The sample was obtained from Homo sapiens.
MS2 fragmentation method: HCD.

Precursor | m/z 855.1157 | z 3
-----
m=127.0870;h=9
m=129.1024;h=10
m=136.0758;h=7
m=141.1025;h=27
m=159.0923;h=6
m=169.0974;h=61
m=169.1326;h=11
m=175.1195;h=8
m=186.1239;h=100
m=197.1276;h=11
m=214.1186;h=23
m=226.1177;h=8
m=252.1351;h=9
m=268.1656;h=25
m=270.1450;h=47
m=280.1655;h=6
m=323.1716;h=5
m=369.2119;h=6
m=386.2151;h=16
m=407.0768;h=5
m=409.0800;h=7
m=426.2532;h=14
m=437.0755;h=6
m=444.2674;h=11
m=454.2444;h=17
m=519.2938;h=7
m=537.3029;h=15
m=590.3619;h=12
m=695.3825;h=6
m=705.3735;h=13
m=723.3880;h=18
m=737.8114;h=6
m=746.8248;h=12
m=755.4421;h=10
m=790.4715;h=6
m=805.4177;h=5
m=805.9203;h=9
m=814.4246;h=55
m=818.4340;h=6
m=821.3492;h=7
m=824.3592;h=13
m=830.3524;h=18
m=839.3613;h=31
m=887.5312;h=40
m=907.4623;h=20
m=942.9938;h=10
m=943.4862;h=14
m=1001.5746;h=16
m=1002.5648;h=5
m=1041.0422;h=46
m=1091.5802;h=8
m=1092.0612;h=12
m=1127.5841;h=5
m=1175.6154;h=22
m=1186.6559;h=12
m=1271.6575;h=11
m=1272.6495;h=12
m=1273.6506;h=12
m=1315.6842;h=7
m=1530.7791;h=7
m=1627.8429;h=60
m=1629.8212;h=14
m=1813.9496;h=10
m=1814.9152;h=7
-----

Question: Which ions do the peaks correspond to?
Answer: y5+ (590.3619); y7+ +SL (790.4715); y8+ +P (887.5312); y8++ (444.2674); y9+ +N (1001.5746); y11+ +GQ (1186.6559); y12+ +E (1315.6842); y14+ +SQ (1530.7791); y15+ +P (1627.8429); y15++ (814.4246); y16++ +W (907.4623); y19++ +PVA (1041.0422); y22++ +PAT (1175.6154); b2+ +NV (214.1186); y1-H2O+ (129.1024); y15-H2O++ (805.4177); a2+ (186.1239); internal PA-CO (141.1025); internal PA (169.0974); internal VP-CO (169.1326); internal VP (197.1276); internal PAT-H2O (252.1351); internal VPA (268.1656); internal PAT (270.1450); internal VPAT (369.2119); internal PVAW (454.2444); internal PATPVA (537.3029); W immonium (159.0923); y15-H2O++ 13C (805.9203)

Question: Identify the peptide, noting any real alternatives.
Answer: NVPATPVAWPSQEGQNPSLSSIRK (high, 99%)